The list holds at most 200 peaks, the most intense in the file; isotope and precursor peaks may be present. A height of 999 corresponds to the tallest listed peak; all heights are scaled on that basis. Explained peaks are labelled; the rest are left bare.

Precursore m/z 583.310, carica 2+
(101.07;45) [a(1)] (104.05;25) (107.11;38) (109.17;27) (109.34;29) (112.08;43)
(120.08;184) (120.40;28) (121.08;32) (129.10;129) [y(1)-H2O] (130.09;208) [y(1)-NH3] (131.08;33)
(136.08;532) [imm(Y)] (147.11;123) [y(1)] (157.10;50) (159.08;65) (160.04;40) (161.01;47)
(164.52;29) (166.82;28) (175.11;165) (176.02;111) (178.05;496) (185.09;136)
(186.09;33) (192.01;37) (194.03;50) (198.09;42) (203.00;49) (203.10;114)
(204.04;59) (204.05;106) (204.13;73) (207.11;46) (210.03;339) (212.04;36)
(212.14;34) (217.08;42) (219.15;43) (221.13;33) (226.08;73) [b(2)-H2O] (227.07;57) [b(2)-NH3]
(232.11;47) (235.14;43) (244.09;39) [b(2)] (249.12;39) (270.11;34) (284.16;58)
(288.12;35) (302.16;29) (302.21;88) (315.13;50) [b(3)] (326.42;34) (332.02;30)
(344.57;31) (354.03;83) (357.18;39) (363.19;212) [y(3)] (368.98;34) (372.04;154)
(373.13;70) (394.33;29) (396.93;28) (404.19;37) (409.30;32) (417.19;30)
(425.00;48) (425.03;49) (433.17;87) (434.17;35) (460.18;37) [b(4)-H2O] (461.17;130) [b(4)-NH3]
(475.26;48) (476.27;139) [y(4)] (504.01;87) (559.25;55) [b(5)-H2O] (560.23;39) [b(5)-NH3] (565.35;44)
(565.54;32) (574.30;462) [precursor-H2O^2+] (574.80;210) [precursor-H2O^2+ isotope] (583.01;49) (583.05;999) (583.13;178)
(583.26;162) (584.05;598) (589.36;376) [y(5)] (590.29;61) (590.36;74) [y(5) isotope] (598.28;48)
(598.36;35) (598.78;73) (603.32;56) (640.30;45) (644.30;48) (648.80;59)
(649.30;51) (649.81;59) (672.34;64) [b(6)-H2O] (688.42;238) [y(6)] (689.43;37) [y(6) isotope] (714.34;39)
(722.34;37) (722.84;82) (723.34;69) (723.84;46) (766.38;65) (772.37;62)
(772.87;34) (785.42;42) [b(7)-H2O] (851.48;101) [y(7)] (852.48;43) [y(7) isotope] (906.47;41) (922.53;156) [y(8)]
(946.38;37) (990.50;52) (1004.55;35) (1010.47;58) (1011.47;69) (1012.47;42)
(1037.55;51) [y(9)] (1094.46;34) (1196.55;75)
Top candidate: QDAYVLLSEK
Est. probability: 0.99
Monoisotopic mass: 1164.6027 Da; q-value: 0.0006; Cleavage: one end was not made by the enzyme; Residues whose order the peaks leave open: S8-E9

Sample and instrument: This sample is of Homo sapiens origin. Recorded for this sample: strain: NB4; material: cells; genotype: BirA* ligase only (control); extract: neutravidin pulldown of biotinylated proteins; method: BioID, label-free DDA, Q Exactive HF-X. Digestion protease: trypsin. Fragmentation | HCD.